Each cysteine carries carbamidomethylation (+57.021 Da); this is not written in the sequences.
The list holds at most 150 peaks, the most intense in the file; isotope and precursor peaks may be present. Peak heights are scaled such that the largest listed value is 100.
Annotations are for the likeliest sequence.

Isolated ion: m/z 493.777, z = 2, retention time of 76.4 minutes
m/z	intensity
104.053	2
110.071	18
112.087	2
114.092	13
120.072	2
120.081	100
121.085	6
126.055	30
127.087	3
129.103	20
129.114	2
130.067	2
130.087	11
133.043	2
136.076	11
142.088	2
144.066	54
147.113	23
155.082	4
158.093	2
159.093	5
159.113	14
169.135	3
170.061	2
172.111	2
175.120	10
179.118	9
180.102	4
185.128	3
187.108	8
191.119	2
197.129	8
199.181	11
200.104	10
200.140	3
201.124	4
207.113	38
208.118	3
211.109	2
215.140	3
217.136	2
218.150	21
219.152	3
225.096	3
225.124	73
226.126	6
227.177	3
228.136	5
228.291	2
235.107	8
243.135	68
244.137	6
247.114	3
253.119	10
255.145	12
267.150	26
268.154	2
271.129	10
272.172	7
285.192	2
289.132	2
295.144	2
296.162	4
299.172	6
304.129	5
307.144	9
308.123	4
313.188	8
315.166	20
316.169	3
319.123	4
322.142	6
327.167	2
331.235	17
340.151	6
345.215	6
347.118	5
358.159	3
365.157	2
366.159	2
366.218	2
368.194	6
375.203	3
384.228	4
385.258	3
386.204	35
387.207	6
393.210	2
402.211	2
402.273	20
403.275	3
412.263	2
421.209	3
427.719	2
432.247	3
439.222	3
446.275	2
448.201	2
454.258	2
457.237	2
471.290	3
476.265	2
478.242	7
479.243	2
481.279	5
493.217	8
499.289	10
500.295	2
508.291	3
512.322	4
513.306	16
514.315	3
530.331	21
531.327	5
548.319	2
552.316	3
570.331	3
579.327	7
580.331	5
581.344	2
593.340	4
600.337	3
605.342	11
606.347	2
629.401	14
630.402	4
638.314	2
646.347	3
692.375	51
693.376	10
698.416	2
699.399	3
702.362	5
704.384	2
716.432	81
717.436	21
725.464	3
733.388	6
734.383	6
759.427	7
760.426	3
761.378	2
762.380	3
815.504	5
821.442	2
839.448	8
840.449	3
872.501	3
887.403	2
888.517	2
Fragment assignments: y1-H2O (129.103) | y1-NH3 (130.087) | a1 (144.066) | y1 (147.113) | y2-H2O (200.140) | y2-NH3 (201.124) | y2 (218.150) | y2 M+1 (219.152) | a2 (243.135) | a2 M+1 (244.137) | b2-H2O (253.119) | b2 (271.129) | int(VQA) (299.172) | int(QAL) (313.188) | int(SVQ) (315.166) | int(SVQ) M+1 (316.169) | y3 (331.235) | b3-H2O (340.151) | b3 (358.159) | int(QALA) (384.228) | int(SVQA) (386.204) | int(SVQA) M+1 (387.207) | y4 (402.273) | y4 M+1 (403.275) | b4-H2O (439.222) | y5-NH3 (513.306) | y5 (530.331) | y6 (629.401) | y6 M+1 (630.402) | b6-H2O (638.314) | y7-H2O (698.416) | y7-NH3 (699.399) | y7 (716.432) | y7 M+1 (717.436) | y8 (815.504)
Peptide call: [Acetyl]-EVSVQALAK (confidence 85%)
Theoretical neutral mass: 985.5444 Da | Explained intensity: 40% | Bond coverage: 8 of 8

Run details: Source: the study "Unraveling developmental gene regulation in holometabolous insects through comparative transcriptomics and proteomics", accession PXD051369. The sample was sourced from Bombyx mori. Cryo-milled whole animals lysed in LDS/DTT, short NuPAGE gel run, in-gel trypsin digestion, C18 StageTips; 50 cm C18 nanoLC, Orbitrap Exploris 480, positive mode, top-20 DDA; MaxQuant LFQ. The sample was digested using trypsin. Acquisition: HCD on Orbitrap Exploris 480.